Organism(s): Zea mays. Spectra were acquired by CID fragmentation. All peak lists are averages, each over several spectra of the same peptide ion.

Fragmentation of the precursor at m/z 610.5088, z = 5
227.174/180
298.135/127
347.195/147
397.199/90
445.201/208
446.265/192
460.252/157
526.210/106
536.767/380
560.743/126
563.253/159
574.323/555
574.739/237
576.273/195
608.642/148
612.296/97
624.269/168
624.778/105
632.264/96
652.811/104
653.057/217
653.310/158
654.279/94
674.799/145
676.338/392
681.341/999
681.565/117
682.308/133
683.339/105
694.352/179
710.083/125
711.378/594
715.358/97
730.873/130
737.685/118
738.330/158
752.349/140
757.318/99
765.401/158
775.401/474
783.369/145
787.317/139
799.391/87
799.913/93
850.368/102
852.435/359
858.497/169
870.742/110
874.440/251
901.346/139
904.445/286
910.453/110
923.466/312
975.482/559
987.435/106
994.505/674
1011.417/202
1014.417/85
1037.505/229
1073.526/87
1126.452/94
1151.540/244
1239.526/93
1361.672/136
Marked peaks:
| m/z | ion |
|---|---|
| 347.195 | y3 +ATR |
| 446.265 | y4 +V |
| 574.323 | y5 +Q |
| 711.378 | y6 +H |
| 874.440 | y7 +Y |
| 1037.505 | y8 +Y |
| 1151.540 | y9 +N |
| 576.273 | y9++ |
| 1361.672 | y11 +PL |
| 681.341 | y11++ |
| 730.873 | y12++ +V |
| 737.685 | y18+++ |
| 783.369 | y19+++ +H |
| 694.352 | y6-NH3 |
| 653.310 | b11-H2O++ |
Possible identities:
#1 LVLDPYHMQEPQHVPLNYYHQVATR (confident)
PTMs: none | Calculated monoisotopic mass: 3047.5076 Da | Backbone bonds with an ion: 11 of 24 | Residues the ladder does not order: L1-Y6, M8-H13, P15-L16, A23-R25